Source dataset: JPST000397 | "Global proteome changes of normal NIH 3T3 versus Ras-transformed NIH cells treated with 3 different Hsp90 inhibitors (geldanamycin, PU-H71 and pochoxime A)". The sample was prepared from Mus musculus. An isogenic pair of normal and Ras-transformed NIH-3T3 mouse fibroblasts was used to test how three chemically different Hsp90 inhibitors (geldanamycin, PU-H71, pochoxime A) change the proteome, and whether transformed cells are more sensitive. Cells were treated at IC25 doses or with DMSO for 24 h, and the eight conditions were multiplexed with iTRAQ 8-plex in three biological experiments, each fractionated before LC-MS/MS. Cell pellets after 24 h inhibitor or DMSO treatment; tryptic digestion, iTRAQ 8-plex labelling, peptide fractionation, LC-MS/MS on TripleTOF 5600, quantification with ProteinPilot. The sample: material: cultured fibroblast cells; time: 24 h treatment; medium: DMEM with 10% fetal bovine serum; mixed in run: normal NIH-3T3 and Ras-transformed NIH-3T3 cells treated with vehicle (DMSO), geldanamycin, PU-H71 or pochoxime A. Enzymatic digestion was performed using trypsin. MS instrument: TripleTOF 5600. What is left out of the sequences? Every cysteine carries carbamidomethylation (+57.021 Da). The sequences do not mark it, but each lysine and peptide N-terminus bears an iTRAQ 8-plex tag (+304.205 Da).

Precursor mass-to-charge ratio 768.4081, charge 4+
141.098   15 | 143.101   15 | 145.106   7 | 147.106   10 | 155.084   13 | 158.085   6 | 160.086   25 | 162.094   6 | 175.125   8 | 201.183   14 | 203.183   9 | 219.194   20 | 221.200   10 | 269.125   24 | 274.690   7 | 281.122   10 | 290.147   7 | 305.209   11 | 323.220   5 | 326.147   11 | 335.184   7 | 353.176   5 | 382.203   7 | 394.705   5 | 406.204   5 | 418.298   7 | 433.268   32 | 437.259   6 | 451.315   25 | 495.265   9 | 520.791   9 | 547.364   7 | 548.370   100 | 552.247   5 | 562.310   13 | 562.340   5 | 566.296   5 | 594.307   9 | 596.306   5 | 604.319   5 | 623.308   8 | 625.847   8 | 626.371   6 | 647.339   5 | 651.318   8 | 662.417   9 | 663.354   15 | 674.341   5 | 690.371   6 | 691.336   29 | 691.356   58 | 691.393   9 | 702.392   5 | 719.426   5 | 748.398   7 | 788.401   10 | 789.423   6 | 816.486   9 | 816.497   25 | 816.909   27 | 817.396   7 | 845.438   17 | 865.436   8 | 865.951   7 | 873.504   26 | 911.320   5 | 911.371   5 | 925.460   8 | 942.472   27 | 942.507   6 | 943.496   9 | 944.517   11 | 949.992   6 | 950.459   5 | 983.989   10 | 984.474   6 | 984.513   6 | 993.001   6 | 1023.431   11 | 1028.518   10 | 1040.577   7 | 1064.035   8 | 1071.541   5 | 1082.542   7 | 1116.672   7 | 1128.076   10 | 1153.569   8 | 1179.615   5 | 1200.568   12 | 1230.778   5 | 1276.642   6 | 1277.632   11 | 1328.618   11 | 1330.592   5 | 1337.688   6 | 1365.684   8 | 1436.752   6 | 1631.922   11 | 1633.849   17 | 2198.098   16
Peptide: QEEPPPGPQRPDPPASAAAGPGNPK
Confidence: 98%
Formula: C120[13C]14H212N38[15N]2O42 | Share of listed intensity explained: 42% | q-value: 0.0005 | Taxon: Mus musculus | Observed mass: 3069.603 Da | Residues the ladder does not order: P5-D12, P14-S16
Labelled peaks:
  451.315 y1
  548.370 y2
  274.690 y2^2
  662.417 y3
  719.426 y4
  816.486 y5
  873.504 y6
  437.259 y6^2
  433.268 b1
  562.310 b2
  691.356 b3
  788.401 b4
  816.909 b12^2
  865.436 b13^2
  993.001 b16^2
  1028.518 b17^2
  1064.035 b18^2
  2198.098 b19
  1128.076 b20^2
  702.392 y4-NH3
  1633.849 y15-NH3
  983.989 b16-H2O^2
  984.474 b16-NH3^2
  663.354 a3
  269.125 int PGN
  305.209 intact tag